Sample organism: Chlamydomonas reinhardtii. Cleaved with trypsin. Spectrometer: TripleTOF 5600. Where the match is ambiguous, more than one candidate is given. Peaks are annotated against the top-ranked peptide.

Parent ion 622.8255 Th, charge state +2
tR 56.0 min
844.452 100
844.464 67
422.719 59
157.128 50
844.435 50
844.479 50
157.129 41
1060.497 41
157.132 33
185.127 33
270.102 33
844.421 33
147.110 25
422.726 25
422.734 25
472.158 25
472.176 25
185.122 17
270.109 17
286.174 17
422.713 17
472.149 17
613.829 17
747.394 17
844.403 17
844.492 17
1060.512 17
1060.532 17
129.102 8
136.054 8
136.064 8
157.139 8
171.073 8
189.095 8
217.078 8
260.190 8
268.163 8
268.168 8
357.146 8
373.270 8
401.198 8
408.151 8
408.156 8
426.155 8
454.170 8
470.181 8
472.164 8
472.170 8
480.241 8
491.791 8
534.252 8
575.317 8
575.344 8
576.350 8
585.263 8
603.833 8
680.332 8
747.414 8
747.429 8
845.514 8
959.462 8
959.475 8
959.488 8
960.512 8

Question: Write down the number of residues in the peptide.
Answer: It has 12 residues.

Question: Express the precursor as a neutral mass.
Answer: 1243.636 Da, i.e. (m/z − 1.00728) × 2.

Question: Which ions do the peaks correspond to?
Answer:
147.110  y_1
575.344  y_5
747.394  y_7
844.435  y_8
422.726  y_8++
959.462  y_9
480.241  y_9++
1060.512  y_10
185.127  b_2
286.174  b_3
401.198  b_4
129.102  y_1-H2O
268.168  b_3-H2O
157.132  a_2
270.109  internal DPG
472.164  internal PGDSD

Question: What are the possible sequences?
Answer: AITDPGDSDIIK (confidence 99%)